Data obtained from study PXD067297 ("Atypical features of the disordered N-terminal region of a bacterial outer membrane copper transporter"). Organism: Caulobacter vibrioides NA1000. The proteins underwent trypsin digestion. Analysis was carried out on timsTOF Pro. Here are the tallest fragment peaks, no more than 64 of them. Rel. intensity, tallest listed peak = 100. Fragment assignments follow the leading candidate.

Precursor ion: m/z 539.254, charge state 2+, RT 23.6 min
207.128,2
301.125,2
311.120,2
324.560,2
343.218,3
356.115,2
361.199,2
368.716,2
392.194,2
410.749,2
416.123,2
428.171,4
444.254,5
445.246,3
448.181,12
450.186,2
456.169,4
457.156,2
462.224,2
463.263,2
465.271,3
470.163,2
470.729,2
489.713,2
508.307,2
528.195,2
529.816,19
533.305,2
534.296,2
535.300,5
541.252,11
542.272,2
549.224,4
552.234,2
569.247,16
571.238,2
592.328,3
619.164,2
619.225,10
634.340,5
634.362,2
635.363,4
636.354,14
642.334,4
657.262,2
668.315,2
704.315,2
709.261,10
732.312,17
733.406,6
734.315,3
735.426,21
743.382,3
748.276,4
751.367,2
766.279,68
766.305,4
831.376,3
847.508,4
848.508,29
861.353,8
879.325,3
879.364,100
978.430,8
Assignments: 311.12: y2, 448.18: y3, 549.22: y4, 709.26: y5, 766.28: y6, 879.36: y7, 978.43: y8, 489.71: y8(2+), 748.28: y6-18, 861.35: y7-18
Rank 1: VVLGC(cam)THYE, probability 0.99
Chemical formula: C47H72N12O15S
Monoisotopic mass: 1076.4961 Da
Explained intensity: 46%
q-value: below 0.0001
Protein's organism: Caulobacter vibrioides
Measured neutral mass: 1076.493 Da
Specificity: one end was not made by the enzyme
Residues whose order the peaks leave open: Y8-E9